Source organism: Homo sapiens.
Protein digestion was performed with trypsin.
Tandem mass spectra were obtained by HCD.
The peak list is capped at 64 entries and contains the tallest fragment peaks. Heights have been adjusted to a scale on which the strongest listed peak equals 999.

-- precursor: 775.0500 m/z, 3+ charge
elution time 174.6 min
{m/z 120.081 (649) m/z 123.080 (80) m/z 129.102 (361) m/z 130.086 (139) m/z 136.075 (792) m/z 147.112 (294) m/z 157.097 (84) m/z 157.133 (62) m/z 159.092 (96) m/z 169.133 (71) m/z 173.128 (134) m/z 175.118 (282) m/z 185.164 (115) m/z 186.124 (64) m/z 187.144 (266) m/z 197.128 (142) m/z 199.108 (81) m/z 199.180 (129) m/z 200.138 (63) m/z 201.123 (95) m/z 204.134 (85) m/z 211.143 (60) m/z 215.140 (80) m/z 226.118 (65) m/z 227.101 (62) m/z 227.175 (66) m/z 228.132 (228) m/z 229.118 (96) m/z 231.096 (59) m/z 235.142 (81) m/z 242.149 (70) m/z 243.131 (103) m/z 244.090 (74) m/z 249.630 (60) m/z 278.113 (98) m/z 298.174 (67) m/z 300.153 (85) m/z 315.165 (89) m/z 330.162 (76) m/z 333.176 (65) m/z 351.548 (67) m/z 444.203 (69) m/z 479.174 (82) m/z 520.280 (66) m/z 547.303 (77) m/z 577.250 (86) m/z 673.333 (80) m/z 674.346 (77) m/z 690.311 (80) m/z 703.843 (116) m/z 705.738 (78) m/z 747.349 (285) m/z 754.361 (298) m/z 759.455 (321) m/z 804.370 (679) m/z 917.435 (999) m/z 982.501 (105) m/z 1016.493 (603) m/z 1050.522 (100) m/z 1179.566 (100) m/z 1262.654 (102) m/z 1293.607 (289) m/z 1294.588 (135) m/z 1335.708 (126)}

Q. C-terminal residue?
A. K, lysine.

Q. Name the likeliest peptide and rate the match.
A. [+43.0058]-RFFPYYVYNIIGGLDEEGK - 0.99

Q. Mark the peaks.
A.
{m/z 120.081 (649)[imm F] m/z 123.080 (80)[?] m/z 129.102 (361)[y1-H2O] m/z 130.086 (139)[y1-NH3] m/z 136.075 (792)[imm Y] m/z 147.112 (294)[y1] m/z 157.097 (84)[?] m/z 157.133 (62)[?] m/z 159.092 (96)[?] m/z 169.133 (71)[?] m/z 173.128 (134)[?] m/z 175.118 (282)[?] m/z 185.164 (115)[?] m/z 186.124 (64)[y2-H2O] m/z 187.144 (266)[?] m/z 197.128 (142)[?] m/z 199.108 (81)[?] m/z 199.180 (129)[int. II-CO] m/z 200.138 (63)[int. NI-CO] m/z 201.123 (95)[int. LD-CO] m/z 204.134 (85)[y2] m/z 211.143 (60)[?] m/z 215.140 (80)[?] m/z 226.118 (65)[?] m/z 227.101 (62)[?] m/z 227.175 (66)[int. II] m/z 228.132 (228)[int. NI] m/z 229.118 (96)[int. LD] m/z 231.096 (59)[?] m/z 235.142 (81)[?] m/z 242.149 (70)[?] m/z 243.131 (103)[?] m/z 244.090 (74)[?] m/z 249.630 (60)[?] m/z 278.113 (98)[int. YN] m/z 298.174 (67)[?] m/z 300.153 (85)[?] m/z 315.165 (89)[y3-H2O] m/z 330.162 (76)[b2-NH3] m/z 333.176 (65)[y3] m/z 351.548 (67)[?] m/z 444.203 (69)[y4-H2O] m/z 479.174 (82)[?] m/z 520.280 (66)[?] m/z 547.303 (77)[?] m/z 577.250 (86)[y5] m/z 673.333 (80)[?] m/z 674.346 (77)[?] m/z 690.311 (80)[?] m/z 703.843 (116)[b10(2+)] m/z 705.738 (78)[?] m/z 747.349 (285)[y7] m/z 754.361 (298)[b5] m/z 759.455 (321)[?] m/z 804.370 (679)[y8] m/z 917.435 (999)[b6] m/z 982.501 (105)[?] m/z 1016.493 (603)[b7] m/z 1050.522 (100)[?] m/z 1179.566 (100)[b8] m/z 1262.654 (102)[?] m/z 1293.607 (289)[b9] m/z 1294.588 (135)[?] m/z 1335.708 (126)[?]}

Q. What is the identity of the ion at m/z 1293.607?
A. The peak at m/z 1293.607 is the ion b9, which here means the first 9 residues (RFFPYYVYN), charge 1+.

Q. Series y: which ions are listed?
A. y1, y2, y3, y5, y7 and y8.

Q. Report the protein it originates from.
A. Proteasome subunit beta type-1 (PSMB1, P20618), residues 128 to 146.